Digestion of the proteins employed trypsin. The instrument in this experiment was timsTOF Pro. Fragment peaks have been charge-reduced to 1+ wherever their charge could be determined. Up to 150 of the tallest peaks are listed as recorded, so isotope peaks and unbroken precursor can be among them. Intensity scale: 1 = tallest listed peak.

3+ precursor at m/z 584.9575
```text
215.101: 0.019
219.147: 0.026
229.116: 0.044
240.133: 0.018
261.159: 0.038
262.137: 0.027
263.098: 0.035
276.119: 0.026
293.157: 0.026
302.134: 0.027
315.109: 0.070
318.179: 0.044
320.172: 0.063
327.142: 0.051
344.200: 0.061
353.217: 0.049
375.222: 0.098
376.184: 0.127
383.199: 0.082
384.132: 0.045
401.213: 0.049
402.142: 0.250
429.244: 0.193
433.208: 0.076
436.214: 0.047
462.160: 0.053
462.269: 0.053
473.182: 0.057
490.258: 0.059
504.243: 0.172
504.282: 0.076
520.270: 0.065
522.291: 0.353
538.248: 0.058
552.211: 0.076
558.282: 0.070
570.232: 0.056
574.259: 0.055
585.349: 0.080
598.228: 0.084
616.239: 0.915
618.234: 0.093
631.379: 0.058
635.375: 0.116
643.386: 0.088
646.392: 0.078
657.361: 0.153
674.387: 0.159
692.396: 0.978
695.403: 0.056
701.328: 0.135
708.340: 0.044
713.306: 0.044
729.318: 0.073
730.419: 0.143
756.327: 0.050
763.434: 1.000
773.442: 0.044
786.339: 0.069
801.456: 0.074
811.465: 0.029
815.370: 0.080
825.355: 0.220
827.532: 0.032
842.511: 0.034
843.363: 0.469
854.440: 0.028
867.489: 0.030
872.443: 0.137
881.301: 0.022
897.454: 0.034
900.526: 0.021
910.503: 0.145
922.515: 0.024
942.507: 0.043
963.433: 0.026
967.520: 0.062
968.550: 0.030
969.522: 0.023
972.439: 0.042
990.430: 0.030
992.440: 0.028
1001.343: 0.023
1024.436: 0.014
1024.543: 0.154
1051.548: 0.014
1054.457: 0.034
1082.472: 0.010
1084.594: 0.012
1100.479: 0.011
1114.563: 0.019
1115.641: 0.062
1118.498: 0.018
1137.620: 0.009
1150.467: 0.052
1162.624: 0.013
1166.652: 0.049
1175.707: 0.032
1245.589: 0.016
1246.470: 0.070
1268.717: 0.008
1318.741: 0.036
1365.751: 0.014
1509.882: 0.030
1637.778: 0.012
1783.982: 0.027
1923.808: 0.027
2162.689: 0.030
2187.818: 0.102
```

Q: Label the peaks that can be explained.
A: 375.22 y3, 522.29 y4, 635.38 y5, 692.40 y6, 763.43 y7, 910.50 y8, 967.52 y9, 1024.54 y10, 1137.62 y11, 315.11 b3, 402.14 b4, 616.24 b6, 729.32 b7, 786.34 b8, 843.36 b9, 990.43 b10, 1118.50 b12, 504.28 y4-H2O, 674.39 y6-H2O, 1637.78 y16-H2O, 384.13 b4-H2O, 598.23 b6-H2O, 825.36 b9-H2O, 1100.48 b12-H2O, 701.33 a7, 815.37 a9, 215.10 internal-VD, 229.12 internal-DL, 261.16 internal-LF, 302.13 internal-SVD, 318.18 internal-GLF, 376.18 internal-LFD, 433.21 internal-GLFD, 462.16 internal-C[Carbamidomethyl]SVD

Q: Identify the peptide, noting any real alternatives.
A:
1) PGC[Carbamidomethyl]SVDLGGFAGLFDLK 99%

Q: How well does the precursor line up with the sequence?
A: Computed m/z 584.9590, giving -2.6 ppm error.

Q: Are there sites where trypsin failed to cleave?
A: Zero missed sites.

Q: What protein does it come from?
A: Trifunctional purine biosynthetic protein adenosine-3 (Gart, Q64737), residues 464 to 480.